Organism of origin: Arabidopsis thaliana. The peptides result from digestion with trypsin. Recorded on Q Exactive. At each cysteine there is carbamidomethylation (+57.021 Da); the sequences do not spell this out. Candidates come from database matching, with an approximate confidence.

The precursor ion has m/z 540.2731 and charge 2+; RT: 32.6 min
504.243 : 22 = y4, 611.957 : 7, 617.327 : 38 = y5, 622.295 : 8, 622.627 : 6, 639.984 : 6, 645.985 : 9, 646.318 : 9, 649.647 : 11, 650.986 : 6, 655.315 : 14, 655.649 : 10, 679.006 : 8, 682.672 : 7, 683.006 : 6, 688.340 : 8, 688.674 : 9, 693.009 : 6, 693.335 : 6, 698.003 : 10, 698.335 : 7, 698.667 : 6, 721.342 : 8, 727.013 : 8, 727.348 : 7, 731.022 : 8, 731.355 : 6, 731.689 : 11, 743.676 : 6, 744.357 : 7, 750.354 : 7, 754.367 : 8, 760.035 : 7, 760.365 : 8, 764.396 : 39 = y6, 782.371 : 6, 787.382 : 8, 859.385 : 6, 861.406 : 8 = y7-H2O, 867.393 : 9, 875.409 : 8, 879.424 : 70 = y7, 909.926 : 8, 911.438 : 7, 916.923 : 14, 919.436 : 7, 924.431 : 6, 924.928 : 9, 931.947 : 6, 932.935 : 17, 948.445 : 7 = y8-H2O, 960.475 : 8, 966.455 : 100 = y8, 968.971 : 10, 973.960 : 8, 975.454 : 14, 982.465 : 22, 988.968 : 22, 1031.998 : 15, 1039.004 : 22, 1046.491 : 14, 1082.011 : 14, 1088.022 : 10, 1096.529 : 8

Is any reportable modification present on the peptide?
No, nothing to report.

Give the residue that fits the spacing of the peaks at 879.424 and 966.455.
The interval measures 87.031 and matches serine (S), residue mass 87.032.

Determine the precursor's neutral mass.
1078.532 Da, calculated as (m/z − 1.00728) × 2.

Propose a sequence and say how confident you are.
LSDFLEEAR
Conf.: 0.99

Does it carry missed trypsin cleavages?
Missed sites: 0.

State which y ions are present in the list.
y4, y5, y6, y7 and y8.